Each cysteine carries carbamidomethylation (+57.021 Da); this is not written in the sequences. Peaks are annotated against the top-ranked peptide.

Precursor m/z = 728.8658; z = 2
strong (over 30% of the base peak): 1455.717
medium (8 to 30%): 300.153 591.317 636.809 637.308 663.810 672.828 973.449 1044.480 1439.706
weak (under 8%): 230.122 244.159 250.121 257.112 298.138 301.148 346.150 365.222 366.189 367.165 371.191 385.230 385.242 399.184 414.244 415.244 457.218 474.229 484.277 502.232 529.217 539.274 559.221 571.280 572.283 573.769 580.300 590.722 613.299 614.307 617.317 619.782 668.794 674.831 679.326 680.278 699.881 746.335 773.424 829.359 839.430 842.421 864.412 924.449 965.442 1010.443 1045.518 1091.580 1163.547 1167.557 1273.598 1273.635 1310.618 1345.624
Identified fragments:
| m/z | ion |
|---|---|
| 591.32 | y5 |
| 300.15 | b3 |
| 973.45 | y8 |
| 1044.48 | y9 |
| 663.81 | y12-NH3++ |
| 637.31 | y11++ iso1 |
| 636.81 | y11++ |
| 371.19 | int ADLA |
| 842.42 | y7 |
| 365.22 | y3 |
| 1310.62 | b12 |
| 1163.55 | b11 |
| 573.77 | b11-NH3++ |
| 484.28 | b5 |
| 298.14 | int PEA |
Proposed peptide: LADLAMNHPEAFK (confidence 0.99)
Intensity explained: 37%; From protein: Large ribosomal subunit protein bL20 (rplT, A5FP04); Observed mass: 1455.717 Da; Termini: one end was not made by the enzyme

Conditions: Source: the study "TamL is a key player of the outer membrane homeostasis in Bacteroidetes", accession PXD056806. Sample organism: Flavobacterium johnsoniae. Conditions of this sample: medium: CYE medium. Protease: trypsin. The experiment used timsTOF Pro as its mass spectrometer.